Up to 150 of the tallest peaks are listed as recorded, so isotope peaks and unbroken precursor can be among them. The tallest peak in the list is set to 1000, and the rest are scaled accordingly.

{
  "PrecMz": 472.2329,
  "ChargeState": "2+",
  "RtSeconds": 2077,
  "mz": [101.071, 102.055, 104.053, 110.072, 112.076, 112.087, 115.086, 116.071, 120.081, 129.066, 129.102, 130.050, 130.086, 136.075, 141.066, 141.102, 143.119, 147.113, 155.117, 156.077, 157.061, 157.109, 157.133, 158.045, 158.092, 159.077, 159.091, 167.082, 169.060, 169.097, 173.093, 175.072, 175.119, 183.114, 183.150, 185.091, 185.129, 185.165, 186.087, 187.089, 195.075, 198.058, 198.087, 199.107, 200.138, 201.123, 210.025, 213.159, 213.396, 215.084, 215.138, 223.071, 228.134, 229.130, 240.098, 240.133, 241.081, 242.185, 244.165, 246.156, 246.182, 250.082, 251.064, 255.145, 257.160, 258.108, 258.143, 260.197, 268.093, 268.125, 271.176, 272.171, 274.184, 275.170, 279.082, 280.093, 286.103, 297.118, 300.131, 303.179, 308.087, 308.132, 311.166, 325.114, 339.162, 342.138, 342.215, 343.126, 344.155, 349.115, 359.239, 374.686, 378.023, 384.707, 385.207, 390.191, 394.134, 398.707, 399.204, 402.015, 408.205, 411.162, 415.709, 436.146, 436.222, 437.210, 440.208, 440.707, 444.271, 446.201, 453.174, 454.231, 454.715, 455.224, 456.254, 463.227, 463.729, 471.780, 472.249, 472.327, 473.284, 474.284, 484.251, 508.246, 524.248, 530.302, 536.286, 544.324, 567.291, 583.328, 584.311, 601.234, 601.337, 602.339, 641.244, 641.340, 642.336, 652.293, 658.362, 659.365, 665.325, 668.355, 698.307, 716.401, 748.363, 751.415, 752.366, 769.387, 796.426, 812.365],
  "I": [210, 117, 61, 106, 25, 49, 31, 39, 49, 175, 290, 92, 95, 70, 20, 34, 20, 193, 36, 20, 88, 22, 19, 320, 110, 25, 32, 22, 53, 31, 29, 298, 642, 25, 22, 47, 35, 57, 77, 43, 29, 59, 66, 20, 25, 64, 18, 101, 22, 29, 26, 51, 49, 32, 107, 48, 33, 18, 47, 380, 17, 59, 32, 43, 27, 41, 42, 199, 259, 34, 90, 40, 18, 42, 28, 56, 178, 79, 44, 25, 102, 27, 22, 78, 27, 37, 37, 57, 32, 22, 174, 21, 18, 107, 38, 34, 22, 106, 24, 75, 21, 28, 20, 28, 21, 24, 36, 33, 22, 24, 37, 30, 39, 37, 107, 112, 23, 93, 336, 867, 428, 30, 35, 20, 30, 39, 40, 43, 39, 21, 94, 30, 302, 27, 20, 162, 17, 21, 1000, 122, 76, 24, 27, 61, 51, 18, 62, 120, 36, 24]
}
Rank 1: (+27.99)-EQGQNLAR
How sure: very likely
Chemical formula: C37H62N14O15
Calculated mass: 942.4519 Da
Matched intensity: 42%
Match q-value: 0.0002
Fragment annotation: 175.119 is y1 | 246.156 is y2 | 359.239 is y3 | 601.337 is y5 | 658.362 is y6 | 158.045 is b1 | 286.103 is b2 | 343.126 is b3 | 698.307 is b6 | 157.109 is y1-H2O | 158.092 is y1-NH3 | 229.130 is y2-NH3 | 342.215 is y3-NH3 | 456.254 is y4-NH3 | 584.311 is y5-NH3 | 641.340 is y6-NH3 | 769.387 is y7-NH3 | 268.093 is b2-H2O | 325.114 is b3-H2O | 453.174 is b4-H2O | 130.050 is a1 | 258.108 is a2 | 463.227 is prec-H2O(2+) | 157.133 is int LA-CO | 185.129 is int LA | 186.087 is int QG | 200.138 is int NL-CO | 228.134 is int NL | 300.131 is int GQN | 101.071 is immonium Q | 102.055 is immonium E | 112.087 is immonium R-NH3 | 463.729 is prec-H2O(2+)+i | 602.339 is y5+i | 659.365 is y6+i

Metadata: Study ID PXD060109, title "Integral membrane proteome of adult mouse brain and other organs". Sampled organism(s): Mus musculus. Sample details: genotype: wild type; material: spleen; extract: integral membrane fraction (carbonate-extracted); time: adult. The proteins underwent trypsin digestion.